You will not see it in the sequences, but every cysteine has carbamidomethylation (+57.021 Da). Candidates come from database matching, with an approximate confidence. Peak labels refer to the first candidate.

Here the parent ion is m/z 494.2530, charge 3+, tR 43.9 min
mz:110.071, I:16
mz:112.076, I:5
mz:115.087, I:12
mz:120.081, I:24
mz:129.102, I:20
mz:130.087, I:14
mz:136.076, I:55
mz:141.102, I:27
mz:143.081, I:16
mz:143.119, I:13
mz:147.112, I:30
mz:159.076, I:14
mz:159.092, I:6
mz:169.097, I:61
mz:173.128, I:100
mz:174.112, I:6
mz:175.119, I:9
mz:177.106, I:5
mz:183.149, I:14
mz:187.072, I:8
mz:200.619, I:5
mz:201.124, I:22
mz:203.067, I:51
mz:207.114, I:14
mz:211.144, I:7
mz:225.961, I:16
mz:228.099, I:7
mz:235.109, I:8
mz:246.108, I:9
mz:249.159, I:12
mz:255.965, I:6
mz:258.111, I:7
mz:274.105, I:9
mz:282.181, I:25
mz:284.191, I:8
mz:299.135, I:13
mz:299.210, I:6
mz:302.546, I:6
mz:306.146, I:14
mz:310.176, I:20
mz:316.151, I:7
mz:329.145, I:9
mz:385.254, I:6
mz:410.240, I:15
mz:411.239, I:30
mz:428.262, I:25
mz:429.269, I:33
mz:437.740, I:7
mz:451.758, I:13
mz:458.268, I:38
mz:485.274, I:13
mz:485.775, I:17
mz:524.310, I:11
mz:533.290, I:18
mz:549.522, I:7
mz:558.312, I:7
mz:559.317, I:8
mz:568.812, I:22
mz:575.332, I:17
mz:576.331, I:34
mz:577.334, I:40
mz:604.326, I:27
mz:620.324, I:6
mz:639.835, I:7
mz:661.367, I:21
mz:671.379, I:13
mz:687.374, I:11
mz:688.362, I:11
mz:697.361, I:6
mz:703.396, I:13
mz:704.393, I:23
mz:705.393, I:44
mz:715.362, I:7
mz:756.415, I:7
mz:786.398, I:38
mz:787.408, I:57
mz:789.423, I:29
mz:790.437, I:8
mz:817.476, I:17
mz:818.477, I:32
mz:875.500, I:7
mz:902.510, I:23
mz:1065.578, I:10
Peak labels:
- immonium Y, 136.076
- b(2), 203.067
- y(1), 147.112
- y(6), 789.423
- y(10)^2, 604.326
- y(7), 902.510
- y(9)^2, 568.812
- y(5), 661.367
- y(1)-H2O, 129.102
- y(2), 310.176
- y(8)^2, 533.290
- immonium H, 110.071
- y(1)-NH3, 130.087
- internal AAY, 306.146
- y(7)^2, 451.758
- y(12)-H2O^2, 688.362
- y(4), 524.310
- y(8), 1065.578
- a(3), 246.108
- b(3), 274.105
- internal N(deam)AAA, 329.145
- internal N(deam)AA, 258.111
- y(12)^2, 697.361
Best match: SN(deam)AAAYLQHLTYK (confidence 99%)
Elemental formula: C67H101N17O21; Error: +0.9 ppm; Bond coverage: 11 of 12; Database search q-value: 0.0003; Neutral mass: 1479.737 Da

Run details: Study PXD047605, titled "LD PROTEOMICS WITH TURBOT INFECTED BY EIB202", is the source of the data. organism=Scophthalmus maximus. The proteins underwent trypsin digestion. Instrument: Q Exactive HF; fragmentation: HCD.